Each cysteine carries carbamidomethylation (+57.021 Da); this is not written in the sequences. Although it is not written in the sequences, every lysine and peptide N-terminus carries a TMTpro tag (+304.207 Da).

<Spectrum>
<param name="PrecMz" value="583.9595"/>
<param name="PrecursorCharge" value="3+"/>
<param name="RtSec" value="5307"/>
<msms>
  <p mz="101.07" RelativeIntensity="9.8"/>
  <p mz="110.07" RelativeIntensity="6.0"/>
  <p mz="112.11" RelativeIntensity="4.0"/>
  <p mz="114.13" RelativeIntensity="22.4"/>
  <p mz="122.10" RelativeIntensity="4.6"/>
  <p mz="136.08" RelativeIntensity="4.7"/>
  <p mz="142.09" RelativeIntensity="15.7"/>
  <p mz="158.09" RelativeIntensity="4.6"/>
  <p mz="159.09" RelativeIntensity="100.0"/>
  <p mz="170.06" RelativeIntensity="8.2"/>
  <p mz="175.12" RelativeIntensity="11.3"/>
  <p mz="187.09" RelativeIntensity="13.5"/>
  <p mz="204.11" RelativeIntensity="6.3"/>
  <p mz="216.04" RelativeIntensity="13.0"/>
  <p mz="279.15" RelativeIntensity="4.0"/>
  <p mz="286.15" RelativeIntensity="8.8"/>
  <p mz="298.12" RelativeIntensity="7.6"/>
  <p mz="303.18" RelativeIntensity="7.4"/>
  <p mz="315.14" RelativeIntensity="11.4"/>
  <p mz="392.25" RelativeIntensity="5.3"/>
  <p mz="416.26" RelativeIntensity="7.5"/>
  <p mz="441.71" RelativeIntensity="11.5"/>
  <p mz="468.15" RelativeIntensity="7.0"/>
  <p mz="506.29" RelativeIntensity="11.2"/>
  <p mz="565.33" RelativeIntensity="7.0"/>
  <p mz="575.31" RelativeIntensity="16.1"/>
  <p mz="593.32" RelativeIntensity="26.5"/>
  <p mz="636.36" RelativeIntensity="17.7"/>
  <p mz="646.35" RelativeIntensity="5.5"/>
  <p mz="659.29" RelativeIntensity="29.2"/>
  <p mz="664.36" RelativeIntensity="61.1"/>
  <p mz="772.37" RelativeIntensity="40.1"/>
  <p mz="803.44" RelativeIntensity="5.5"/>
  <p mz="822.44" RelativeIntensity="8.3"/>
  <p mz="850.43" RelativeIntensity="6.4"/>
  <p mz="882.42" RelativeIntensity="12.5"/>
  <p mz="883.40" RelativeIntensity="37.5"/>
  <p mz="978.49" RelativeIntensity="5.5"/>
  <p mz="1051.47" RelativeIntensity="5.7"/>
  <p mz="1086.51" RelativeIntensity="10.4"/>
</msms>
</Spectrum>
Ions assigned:
175.12 → y1
303.18 → y2
416.26 → y3
659.29 → y4
772.37 → y5
1086.51 → y7
392.25 → b1
506.29 → b2
593.32 → b3
664.36 → b4
850.43 → b5
978.49 → b6
158.09 → y1-NH3
286.15 → y2-NH3
883.40 → y6-NH3
575.31 → b3-H2O
646.35 → b4-H2O
565.33 → a3
636.36 → a4
822.44 → a5
315.14 → WQ internal
101.07 → Q immonium
136.08 → Y immonium
159.09 → W immonium
216.04 → Y(ph) immonium
Sequence: SNSAWQIY(ph)LQR
Reliability: 0.99
Chemical formula: C69[13C]7H118N19[15N]2O24P; Theoretical neutral mass: 1748.8572 Da; Matched intensity: 78%; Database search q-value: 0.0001; From protein: Misshapen-like kinase 1 (MINK1, Q8N4C8); Position in protein: 699-709; Protein's organism: Homo sapiens

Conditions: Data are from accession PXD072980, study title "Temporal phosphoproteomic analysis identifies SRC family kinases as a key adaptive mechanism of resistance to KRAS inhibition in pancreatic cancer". The origin of the sample is Homo sapiens. The proteins underwent trypsin digestion. MS/MS on Orbitrap Exploris 480, fragmentation by HCD.